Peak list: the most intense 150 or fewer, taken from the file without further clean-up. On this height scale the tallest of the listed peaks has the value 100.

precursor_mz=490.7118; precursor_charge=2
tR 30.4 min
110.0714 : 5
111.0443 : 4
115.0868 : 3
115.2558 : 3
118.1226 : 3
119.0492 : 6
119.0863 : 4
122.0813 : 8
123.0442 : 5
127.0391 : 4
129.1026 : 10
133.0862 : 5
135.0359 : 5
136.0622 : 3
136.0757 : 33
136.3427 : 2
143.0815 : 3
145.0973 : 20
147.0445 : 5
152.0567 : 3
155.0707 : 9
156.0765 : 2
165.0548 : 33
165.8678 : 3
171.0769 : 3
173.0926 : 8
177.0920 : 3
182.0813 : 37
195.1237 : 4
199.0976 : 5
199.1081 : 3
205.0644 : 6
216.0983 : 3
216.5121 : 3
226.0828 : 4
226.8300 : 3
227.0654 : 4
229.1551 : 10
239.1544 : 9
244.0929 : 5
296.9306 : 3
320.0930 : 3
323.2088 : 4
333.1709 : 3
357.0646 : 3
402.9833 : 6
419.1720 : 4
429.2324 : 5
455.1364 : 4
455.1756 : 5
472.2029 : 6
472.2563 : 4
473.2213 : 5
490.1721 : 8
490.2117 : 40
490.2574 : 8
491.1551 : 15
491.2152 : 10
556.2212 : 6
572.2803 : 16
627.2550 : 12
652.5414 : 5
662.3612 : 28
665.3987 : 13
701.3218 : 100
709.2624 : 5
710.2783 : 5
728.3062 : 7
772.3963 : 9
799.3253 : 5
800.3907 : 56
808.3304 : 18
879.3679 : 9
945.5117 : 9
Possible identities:
1. TAVCHTDAY, confident, 99%
PTMs: none
Formula: C41H61N11O15S
Monoisotopic mass: 979.4069 Da
Matched intensity: 20%
Cleavages seen: 5 of 8
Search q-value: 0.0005
Species: Homo sapiens
Residues whose order the peaks leave open: C4-D7
Peak annotations: 182.0813 = y1, 709.2624 = y6, 808.3304 = y7, 879.3679 = y8, 173.0926 = b2, 728.3062 = b7, 145.0973 = a2, 110.0714 = imm H, 136.0757 = imm Y

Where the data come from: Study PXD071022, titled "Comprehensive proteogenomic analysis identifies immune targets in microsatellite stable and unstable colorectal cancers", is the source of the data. The specimen is from Homo sapiens. Experimental condition: material: primary tumor tissue (sigmoid colon); clinical group: colon adenocarcinoma; extract: HLA class I peptides (W6/32 immunoprecipitation). Which protease was used? None; the peptides were measured undigested. The instrument in this experiment was Orbitrap Ascend.